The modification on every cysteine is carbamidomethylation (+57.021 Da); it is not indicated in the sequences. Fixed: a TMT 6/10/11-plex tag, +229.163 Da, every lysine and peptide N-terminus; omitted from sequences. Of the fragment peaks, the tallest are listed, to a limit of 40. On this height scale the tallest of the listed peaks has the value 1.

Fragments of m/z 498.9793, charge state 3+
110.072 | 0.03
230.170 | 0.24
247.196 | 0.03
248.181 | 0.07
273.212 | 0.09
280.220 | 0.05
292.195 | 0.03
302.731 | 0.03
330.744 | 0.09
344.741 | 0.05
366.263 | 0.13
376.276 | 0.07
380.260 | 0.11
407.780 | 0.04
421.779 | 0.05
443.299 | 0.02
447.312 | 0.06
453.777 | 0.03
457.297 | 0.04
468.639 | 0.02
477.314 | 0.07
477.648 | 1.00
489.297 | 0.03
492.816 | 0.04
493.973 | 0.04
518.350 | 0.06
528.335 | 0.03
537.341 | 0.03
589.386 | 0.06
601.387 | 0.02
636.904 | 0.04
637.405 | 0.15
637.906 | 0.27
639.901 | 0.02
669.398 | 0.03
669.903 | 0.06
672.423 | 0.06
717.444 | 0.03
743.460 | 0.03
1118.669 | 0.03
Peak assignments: 230.17 tag ion, 344.74 b2 2+, 376.28 y1, 380.26 b3 2+, 447.31 y2, 453.78 b4 2+, 477.65 precursor-CH4SO 3+, 489.30 b5 2+, 518.35 y3, 589.39 y4, 672.42 y5-CH4SO, 743.46 y6-CH4SO
Putative IDs:
- KTAM(ox)AAAK | 90%
Modified residues: oxidation on M4 | Formula: C57[13C]12H122N13[15N]3O17S | Monoisotopic mass: 1493.9208 Da | Precursor error: -3.2 ppm | Bonds covered: 6 of 7 | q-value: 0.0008 | From protein: Large ribosomal subunit protein eL24 (Rpl24, Q8BP67) | Residues: 124-131 | Taxon: Mus musculus | Residues the ladder does not order: K1-T2

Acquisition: Organism(s): Mus musculus. Sample conditions: material: CD4+ T cell blasts; extract: streptavidin affinity purification; mixed: p110δ-AviTag vs control pull-down, unstimulated vs TCR-stimulated. Proteolytic enzyme: trypsin. The mass spectrometer used was Q Exactive Plus, with HCD as the fragmentation method.